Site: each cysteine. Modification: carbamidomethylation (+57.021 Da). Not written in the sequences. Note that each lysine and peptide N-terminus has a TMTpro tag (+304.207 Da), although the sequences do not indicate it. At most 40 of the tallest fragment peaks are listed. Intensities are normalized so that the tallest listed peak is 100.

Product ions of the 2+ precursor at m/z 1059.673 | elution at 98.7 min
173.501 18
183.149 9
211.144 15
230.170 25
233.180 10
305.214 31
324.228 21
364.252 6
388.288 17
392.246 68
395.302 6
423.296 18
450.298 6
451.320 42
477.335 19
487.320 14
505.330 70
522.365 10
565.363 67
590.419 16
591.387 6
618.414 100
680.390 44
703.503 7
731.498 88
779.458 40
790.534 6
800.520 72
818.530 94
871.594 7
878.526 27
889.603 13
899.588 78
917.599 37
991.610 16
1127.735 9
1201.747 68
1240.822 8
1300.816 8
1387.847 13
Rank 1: SILLSVPLLVVDNK
ID confidence: 99%
Could also be: n/a
Theoretical neutral mass: 2117.3321 Da | Intensity explained: 92% | Bond coverage: 12 of 13 | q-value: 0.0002 | From protein: Coatomer subunit alpha (Copa, G3V6T1) | Protein's organism: Rattus norvegicus | Precursor neutral mass: 2117.331 Da
Annotated peaks: 618.414 = b3, 818.530 = b5, 731.498 = b4, 899.588 = b6-H2O, 800.520 = b5-H2O, 505.330 = b2, 392.246 = b1, 1201.747 = y8, 565.363 = y2, 680.390 = y3, 451.320 = y1, 779.458 = y4, 917.599 = b6, 305.214 = intact tag, 878.526 = y5, 324.228 = int PLL, 477.335 = a2, 423.296 = int VPLL, 590.419 = a3, 991.610 = y6, 211.144 = int PL, 487.320 = b2-H2O, 889.603 = a6, 1387.847 = y10, 522.365 = int PLLVV, 183.149 = int PL-CO, 1127.735 = b8, 1240.822 = b9, 1300.816 = y9, 703.503 = a4, 790.534 = a5, 364.252 = a1

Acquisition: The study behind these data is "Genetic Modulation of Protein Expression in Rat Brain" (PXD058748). Organism: Rattus norvegicus. Protein digestion was performed with trypsin. Spectra were acquired by HCD fragmentation; the instrument was Orbitrap Fusion.